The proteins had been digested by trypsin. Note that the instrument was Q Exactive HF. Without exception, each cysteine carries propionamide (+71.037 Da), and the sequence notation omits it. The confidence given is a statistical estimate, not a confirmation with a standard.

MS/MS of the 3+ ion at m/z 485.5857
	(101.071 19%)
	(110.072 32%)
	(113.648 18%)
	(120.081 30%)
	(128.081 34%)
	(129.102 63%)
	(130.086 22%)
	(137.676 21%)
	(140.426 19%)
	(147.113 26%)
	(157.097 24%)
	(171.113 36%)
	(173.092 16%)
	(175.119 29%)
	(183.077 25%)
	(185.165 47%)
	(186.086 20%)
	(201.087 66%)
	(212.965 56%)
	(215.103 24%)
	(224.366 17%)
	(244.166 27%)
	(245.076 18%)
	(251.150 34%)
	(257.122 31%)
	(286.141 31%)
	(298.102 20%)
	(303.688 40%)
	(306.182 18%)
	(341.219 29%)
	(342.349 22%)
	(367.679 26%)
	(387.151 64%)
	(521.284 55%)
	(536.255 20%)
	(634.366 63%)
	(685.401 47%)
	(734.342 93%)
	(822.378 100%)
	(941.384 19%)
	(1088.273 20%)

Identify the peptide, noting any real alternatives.
LHVGNISPTCTNK (confidence 99%)

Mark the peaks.
110.072 H immonium, 129.102 y1-H2O+, 130.086 y1-NH3+, 147.113 y1+, 173.092 y3-NH3++, 251.150 b2+, 286.141 SPT internal, 367.679 y6++, 521.284 b5+, 536.255 y4+, 634.366 b6+

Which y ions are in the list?
y1, y4 and y6.

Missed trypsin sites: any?
Missed cleavages: none.